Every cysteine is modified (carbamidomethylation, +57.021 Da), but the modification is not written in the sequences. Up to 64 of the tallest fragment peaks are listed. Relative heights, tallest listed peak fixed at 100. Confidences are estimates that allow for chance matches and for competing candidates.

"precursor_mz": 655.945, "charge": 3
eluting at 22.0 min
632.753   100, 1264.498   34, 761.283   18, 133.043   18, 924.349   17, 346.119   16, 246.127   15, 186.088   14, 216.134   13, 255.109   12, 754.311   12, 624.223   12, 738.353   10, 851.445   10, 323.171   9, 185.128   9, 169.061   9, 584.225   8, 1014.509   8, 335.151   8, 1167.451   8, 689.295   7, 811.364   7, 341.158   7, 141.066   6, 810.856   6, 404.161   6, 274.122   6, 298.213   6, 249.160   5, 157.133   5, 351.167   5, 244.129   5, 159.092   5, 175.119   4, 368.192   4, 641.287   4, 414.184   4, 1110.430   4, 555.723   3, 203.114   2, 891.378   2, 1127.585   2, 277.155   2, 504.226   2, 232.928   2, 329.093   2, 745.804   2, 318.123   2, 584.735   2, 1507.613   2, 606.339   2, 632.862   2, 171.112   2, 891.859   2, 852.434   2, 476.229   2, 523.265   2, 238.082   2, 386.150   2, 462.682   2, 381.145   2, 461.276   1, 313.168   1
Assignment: not identified

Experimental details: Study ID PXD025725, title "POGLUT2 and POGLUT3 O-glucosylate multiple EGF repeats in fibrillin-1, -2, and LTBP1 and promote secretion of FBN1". Sample species: Homo sapiens. Sample details: strain: HEK293T; material: recombinant protein purified from conditioned medium; genotype: wild type; protein: FBN2 N-terminal fragment. Digestion was done with trypsin. For these measurements the instrument was Q Exactive and fragmentation was done by HCD.